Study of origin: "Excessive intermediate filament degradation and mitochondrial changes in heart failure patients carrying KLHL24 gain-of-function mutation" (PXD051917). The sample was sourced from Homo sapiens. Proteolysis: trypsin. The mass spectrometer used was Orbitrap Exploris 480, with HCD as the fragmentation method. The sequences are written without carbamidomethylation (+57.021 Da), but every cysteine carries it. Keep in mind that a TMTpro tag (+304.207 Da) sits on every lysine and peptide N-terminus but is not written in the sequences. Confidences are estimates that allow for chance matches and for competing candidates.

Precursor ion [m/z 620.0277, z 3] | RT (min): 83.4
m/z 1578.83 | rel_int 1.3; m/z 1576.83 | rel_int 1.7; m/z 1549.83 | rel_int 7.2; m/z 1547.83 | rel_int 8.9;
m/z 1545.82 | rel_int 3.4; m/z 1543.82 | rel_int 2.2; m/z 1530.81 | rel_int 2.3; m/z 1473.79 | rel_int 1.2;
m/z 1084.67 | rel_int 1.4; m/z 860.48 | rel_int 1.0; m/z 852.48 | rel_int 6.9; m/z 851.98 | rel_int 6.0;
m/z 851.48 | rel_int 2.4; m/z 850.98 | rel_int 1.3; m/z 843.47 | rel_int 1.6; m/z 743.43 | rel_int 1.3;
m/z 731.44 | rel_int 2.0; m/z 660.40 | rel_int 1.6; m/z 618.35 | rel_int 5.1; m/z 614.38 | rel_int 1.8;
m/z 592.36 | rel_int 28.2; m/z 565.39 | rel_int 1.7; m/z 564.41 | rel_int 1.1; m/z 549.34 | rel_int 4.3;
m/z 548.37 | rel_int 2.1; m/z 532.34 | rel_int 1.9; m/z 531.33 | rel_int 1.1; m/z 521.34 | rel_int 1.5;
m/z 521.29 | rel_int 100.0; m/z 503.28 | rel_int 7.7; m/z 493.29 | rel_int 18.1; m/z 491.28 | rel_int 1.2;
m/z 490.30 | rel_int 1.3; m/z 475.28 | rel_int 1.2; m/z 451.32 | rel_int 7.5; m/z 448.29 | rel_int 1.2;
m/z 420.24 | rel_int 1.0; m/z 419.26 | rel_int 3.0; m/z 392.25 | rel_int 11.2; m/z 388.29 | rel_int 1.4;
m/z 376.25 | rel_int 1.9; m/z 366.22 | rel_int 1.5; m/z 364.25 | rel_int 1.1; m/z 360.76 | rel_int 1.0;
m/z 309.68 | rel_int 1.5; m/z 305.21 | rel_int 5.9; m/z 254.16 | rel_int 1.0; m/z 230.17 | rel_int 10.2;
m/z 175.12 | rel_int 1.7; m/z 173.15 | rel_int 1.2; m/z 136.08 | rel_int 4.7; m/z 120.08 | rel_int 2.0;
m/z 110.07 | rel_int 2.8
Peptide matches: {"NLQAEYDRLK": "strong"}
Mods: only the fixed ones
Molecular formula: C70[13C]14H138N18[15N]4O24
Precursor mass error: +0.4 ppm
Backbone bonds with an ion: 8 of 9
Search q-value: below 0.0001
Protein: Dystrophin (DMD, P11532)
Protein positions: 3519-3528
Organism: Homo sapiens
Observed mass: 1857.061 Da
Explained peaks: 136.08 (immonium Y), 305.21 (cleaved tag), 360.76 (y3^2), 419.26 (b1), 451.32 (y1), 532.34 (b2), 564.41 (y2), 660.40 (b3), 731.44 (b4), 860.48 (b5)